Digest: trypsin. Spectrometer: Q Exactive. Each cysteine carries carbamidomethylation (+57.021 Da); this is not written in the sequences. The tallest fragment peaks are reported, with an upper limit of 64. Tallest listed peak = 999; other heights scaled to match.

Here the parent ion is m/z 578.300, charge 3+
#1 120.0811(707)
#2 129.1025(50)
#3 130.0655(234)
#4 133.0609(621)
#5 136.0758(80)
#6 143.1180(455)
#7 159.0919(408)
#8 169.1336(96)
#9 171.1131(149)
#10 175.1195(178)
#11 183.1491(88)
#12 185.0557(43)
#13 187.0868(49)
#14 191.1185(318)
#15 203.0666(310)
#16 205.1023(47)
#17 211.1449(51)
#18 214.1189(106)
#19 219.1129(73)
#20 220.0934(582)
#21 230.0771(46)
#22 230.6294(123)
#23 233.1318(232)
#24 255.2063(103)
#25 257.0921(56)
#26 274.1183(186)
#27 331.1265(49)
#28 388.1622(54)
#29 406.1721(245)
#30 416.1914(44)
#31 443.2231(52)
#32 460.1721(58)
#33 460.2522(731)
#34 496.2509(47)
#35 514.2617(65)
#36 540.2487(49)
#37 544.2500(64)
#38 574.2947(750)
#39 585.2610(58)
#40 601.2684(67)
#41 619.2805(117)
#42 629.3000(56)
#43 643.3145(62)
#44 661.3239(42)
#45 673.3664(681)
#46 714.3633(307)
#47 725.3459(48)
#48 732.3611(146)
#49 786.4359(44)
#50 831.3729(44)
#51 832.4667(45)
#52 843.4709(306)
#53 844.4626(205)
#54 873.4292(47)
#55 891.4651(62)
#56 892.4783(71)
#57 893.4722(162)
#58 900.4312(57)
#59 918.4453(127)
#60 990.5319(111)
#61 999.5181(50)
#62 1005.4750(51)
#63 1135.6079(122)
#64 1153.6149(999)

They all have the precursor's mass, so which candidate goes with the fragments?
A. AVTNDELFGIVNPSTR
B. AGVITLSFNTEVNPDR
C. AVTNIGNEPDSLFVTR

Candidate A. The b and y ion matches total 8 for A, 1 for B and 2 for C.

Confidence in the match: confident, 99%
Ions assigned: Imm-F (120.0811), a2+ (143.1180), b2+ (171.1131), y1+ (175.1195), y4++ (230.6294), int TND (331.1265), y4-NH3+ (443.2231), y4+ (460.2522), y5+ (574.2947), y6+ (673.3664), b7-H2O+ (725.3459), y8+ (843.4709), y9+ (990.5319)